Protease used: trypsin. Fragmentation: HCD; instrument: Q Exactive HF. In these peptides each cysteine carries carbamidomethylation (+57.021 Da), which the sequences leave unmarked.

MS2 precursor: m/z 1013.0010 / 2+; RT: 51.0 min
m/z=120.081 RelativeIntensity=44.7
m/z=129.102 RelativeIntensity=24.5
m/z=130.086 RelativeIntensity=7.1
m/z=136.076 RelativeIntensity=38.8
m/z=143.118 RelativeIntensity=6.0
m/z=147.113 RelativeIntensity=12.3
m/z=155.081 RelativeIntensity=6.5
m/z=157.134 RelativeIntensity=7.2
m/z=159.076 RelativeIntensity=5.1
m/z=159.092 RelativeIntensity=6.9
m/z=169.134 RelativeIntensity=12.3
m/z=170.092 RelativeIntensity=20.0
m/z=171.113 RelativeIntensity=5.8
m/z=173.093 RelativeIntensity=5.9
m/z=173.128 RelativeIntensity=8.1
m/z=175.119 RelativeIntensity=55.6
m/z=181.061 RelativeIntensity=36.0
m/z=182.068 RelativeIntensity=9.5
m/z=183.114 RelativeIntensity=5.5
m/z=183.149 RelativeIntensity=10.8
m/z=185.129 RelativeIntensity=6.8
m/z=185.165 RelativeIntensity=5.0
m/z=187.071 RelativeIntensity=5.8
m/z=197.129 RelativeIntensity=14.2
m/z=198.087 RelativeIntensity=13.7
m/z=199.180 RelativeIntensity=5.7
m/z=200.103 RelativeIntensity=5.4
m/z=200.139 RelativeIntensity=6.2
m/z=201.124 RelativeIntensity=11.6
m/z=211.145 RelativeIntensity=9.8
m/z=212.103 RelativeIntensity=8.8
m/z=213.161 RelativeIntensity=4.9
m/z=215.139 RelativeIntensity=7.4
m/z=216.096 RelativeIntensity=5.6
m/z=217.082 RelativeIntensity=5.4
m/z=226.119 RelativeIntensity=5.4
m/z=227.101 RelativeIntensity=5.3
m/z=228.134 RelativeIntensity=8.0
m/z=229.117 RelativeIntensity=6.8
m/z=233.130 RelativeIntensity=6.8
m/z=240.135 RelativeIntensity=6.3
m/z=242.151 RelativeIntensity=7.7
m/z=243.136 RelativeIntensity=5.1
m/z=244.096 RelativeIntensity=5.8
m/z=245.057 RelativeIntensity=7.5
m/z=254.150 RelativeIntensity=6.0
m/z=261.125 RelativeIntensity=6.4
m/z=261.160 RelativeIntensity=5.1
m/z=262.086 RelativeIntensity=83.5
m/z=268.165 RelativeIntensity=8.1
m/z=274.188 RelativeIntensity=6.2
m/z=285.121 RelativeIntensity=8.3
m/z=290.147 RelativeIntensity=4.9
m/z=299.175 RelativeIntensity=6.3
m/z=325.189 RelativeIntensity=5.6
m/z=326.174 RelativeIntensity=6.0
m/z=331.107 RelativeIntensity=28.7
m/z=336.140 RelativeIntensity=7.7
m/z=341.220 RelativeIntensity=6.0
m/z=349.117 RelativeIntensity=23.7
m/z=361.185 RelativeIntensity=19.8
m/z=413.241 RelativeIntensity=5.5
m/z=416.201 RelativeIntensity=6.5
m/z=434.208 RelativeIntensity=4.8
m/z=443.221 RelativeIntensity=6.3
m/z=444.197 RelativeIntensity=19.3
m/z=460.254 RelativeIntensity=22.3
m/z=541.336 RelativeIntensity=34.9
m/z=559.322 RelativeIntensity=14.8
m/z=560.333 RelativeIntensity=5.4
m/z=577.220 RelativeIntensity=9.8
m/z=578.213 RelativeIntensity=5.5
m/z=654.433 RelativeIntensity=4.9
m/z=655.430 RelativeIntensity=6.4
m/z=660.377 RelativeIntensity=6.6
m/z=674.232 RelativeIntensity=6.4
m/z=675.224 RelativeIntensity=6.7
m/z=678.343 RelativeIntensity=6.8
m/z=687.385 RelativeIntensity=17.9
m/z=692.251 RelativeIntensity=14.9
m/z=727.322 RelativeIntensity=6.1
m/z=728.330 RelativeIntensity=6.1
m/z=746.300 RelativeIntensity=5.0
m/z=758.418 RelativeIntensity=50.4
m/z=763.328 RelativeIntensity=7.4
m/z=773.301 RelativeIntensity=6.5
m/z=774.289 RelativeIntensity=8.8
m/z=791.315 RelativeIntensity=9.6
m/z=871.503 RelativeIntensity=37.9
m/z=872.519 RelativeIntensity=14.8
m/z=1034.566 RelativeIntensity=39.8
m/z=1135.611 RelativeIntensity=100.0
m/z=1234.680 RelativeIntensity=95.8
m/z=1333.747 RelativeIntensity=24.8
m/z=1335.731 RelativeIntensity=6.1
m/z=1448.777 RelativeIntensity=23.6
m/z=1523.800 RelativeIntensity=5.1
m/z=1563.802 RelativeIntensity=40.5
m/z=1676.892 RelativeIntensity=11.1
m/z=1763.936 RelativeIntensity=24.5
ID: NM[Oxidation]SLDDVVTYIAQVVADR [99%]
Formula: C86H141N23O31S
Monoisotopic mass: 2023.9885 Da
Intensity explained: 64%
Bond coverage: 16 of 17
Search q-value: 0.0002
Order taken from the database: N1-M2
Labelled peaks: 175.119 [y1+], 290.147 [y2+], 361.185 [y3+], 460.254 [y4+], 559.322 [y5+], 687.385 [y6+], 758.418 [y7+], 871.503 [y8+], 1034.566 [y9+], 1135.611 [y10+], 1234.680 [y11+], 1333.747 [y12+], 1448.777 [y13+], 1563.802 [y14+], 1676.892 [y15+], 1763.936 [y16+], 262.086 [b2+], 349.117 [b3+], 692.251 [b6+], 443.221 [y4-NH3+], 198.087 [b2-CH4SO+], 245.057 [b2-NH3+], 285.121 [b3-CH4SO+], 331.107 [b3-H2O+], 444.197 [b4-H2O+], 675.224 [b6-NH3+], 727.322 [b7-CH4SO+], 774.289 [b7-NH3+], 143.118 [internal-VA-CO], 157.134 [internal-IA-CO], 159.076 [internal-AD-CO], 171.113 [internal-VA], 173.128 [internal-SL-CO], 183.114 [internal-SL-H2O], 185.129 [internal-IA], 187.071 [internal-AD], 200.103 [internal-AQ], 200.139 [internal-QV-CO], 201.124 [internal-SL], 228.134 [internal-QV], 229.117 [internal-LD], 136.076 [imm(Y)]